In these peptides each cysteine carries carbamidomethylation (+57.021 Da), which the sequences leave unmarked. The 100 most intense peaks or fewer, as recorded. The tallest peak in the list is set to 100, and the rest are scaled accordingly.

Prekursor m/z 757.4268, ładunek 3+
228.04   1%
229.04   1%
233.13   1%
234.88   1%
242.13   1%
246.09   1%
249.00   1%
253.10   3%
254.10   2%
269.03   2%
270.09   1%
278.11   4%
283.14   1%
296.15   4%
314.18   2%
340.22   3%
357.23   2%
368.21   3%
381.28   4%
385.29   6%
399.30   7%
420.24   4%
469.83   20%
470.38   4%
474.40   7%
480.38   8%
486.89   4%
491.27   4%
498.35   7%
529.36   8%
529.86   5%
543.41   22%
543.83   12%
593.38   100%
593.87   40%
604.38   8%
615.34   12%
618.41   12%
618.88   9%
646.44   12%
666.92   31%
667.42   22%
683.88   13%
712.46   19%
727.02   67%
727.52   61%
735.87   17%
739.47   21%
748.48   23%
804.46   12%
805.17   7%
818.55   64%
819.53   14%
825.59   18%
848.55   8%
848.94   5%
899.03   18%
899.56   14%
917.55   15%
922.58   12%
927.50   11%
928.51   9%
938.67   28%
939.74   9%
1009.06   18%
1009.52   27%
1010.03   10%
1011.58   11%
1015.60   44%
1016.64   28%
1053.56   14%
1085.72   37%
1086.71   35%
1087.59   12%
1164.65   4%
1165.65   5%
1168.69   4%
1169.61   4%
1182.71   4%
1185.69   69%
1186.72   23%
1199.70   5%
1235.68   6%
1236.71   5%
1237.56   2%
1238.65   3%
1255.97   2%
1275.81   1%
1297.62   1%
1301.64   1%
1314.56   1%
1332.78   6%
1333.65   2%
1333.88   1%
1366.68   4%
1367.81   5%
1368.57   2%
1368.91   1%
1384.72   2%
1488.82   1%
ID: YPRLPVVIFPGNVGDATSLVR [very high, 99%]
Modified residues: none
Calculated mass: 2269.2583 Da
Mass error: +0.1 ppm
Taxon: Acidithiobacillus caldus
Measured neutral mass: 2269.259 Da
Order not shown by the fragments: Y1-R3, L4-P5, G11-N12, S18-R21
Identified fragments: y4+ at 474.40, y6+ +AT at 646.44, y7++ +D at 381.28, y8+ +G at 818.55, y9+ +V at 917.55, y12+ +PGN at 1185.69, y12++ at 593.38, y13+ +F at 1332.78, y13++ at 666.92, y18++ at 927.50, b5++ at 314.18, b7+ +VV at 825.59, b8+ +I at 938.67, b8++ at 469.83, b9+ +F at 1085.72, b9++ at 543.41, b10+ +P at 1182.71, b13++ +GNV at 727.02, b16++ +GDA at 848.55, b17++ +T at 899.03, y12-NH3+ at 1168.69, b3-H2O+ at 399.30, y8+ 13C at 819.53, b8+ 13C at 939.74, y12-NH3+ 13C at 1169.61, y12+ 13C at 1186.72, y13+ 13C at 1333.65

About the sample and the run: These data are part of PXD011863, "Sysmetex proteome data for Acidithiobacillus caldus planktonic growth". The sample was taken from Acidithiobacillus caldus. Conditions of this sample: material: planktonic cells. The protease used was trypsin. The experiment used LTQ Orbitrap Elite as its mass spectrometer. Fragment tolerance: 0.5 m/z.